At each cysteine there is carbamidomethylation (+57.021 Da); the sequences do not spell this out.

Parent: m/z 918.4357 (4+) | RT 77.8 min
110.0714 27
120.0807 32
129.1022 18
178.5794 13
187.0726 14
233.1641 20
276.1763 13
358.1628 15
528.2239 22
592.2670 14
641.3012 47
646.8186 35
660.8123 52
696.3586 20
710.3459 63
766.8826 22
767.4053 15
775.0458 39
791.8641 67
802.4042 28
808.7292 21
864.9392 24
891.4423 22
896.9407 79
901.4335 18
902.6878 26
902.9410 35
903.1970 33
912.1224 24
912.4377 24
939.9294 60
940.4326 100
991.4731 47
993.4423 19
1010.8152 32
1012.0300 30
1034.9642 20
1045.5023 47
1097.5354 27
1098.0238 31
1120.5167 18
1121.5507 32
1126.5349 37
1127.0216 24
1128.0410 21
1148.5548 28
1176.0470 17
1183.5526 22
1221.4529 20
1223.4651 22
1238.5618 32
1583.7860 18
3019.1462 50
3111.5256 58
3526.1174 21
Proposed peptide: FGGEHIPNSPFHVLACDPLPHVEEPAEM(+15.99)LQMR
Posterior probability: 55%
Other candidates: FGGEHIPNSPFHVLACDPLPHVEEPAEMLQM(+15.99)R 35%
Too few site-determining ions to place the modification firmly.
Taxon: Mus musculus
Matched peaks (best match):
991.4731 → y8
1120.5167 → y9
791.8641 → y13²⁺
896.9407 → y15²⁺
1126.5349 → y19²⁺
1176.0470 → y20²⁺
940.4326 → y24³⁺
1010.8152 → y26³⁺
528.2239 → b5
641.3012 → b6
1183.5526 → b11
660.8123 → b12²⁺
710.3459 → b13²⁺
766.8826 → b14²⁺
802.4042 → b15²⁺
939.9294 → b17²⁺
775.0458 → b21³⁺
864.9392 → y15-CH4SO²⁺
187.0726 → int GE
358.1628 → int VEE
110.0714 → imm. H
120.0807 → imm. F

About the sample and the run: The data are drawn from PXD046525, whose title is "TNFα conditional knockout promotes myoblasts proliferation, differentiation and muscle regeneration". The material is from Mus musculus. Sample conditions: material: primary myoblasts; genotype: floxed control (Tnf flox); time: 2 days differentiation; extract: nuclear protein fraction. Enzymatic digestion was performed using trypsin. Instrument used: Orbitrap Exploris 480. Fragmentation used: HCD.